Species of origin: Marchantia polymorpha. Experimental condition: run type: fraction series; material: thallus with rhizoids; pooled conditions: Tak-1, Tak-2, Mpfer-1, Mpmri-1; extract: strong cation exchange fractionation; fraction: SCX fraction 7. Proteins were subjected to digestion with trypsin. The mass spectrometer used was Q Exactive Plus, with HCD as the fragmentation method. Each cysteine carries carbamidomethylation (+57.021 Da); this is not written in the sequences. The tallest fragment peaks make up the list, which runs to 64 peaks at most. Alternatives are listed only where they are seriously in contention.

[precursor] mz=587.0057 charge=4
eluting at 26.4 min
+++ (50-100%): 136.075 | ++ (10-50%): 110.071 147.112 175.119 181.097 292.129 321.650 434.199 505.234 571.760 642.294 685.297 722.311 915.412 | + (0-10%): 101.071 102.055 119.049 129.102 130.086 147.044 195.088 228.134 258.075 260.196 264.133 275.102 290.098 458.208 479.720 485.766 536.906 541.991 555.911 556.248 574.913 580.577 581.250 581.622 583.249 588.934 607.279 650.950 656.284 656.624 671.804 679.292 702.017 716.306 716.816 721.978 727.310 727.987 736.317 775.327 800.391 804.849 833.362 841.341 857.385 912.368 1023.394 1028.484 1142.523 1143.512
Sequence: YQSSDVGHEEAPSTSQHAGSDR
ID confidence: 99%
Precursor mass error: -0.6 ppm | Bonds covered: 16 of 21 | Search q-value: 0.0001
Ion assignments: y1+ at 175.119 | y4+ at 434.199 | y5+ at 505.234 | y6+ at 642.294 | y6++ at 321.650 | y8+ at 857.385 | y9++ at 479.720 | y11+ at 1142.523 | y11++ at 571.760 | y12++ at 607.279 | y13++ at 671.804 | y14++ at 736.317 | y15++ at 804.849 | y15+++ at 536.906 | y16++ at 833.362 | y16+++ at 555.911 | y17+++ at 588.934 | y19+++ at 656.284 | y20+++ at 685.297 | y21+++ at 727.987 | b2+ at 292.129 | y14-H2O++ at 727.310 | b2-NH3+ at 275.102 | b17-NH3++ at 912.368 | a2+ at 264.133 | int(GH) at 195.088 | int(SSD) at 290.098 | imm. Q at 101.071 | imm. E at 102.055 | imm. H at 110.071 | imm. Y at 136.075 | y16+++ iso1 at 556.248 | y19+++ iso1 at 656.624